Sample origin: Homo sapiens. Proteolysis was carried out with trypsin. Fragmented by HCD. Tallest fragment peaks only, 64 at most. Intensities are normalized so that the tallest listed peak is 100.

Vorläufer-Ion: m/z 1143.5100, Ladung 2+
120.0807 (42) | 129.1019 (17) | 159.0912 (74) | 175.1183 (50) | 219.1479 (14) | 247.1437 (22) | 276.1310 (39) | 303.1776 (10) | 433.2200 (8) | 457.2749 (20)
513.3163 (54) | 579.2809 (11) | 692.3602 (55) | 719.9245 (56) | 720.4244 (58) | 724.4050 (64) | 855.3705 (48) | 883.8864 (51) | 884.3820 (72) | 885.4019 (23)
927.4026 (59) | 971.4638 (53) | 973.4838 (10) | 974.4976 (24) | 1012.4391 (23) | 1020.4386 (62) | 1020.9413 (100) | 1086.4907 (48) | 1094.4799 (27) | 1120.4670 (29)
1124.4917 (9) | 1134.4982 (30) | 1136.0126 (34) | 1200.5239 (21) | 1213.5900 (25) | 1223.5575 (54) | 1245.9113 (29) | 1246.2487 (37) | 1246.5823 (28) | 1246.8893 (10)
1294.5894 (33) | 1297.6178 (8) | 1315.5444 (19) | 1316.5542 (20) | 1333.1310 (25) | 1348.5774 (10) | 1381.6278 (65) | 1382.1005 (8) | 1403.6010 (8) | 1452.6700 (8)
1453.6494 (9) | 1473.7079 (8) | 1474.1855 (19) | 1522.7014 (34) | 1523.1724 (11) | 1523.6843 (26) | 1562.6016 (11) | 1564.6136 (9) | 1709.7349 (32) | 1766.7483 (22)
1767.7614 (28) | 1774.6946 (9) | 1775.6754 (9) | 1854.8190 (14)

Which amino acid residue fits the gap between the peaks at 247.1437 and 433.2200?
Observed 186.0763, residue mass 186.0793, matched to tryptophan (W).

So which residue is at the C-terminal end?
That is arginine (R).

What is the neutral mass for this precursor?
First m/z − 1.00728, then × 2: 2285.005 Da.

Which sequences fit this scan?
VFWSGPC(+57.02)ASAHDSC(+57.02)PNPIQR, near certain, 99%

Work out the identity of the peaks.
imm(F) (120.0807), imm(W) (159.0912), y1+ (175.1183), a2+ (219.1479), b2+ (247.1437), y2+ (303.1776), b3+ (433.2200), y4+ (513.3163), y6+ (724.4050), y15++ (855.3705), y16++ (883.8864), y16++ 13C (884.3820), y17++ (927.4026), y8+ (971.4638), y18++ (1020.4386), y18++ 13C (1020.9413), y9+ (1086.4907), prec-H2O++ (1134.4982), b11+ (1200.5239), y10+ (1223.5575), y11+ (1294.5894), b12+ (1315.5444), b12+ 13C (1316.5542), y12+ (1381.6278), y13+ (1452.6700), b14+ (1562.6016), y15+ (1709.7349), y16+ (1766.7483), y16+ 13C (1767.7614)

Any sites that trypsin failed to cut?
There are none.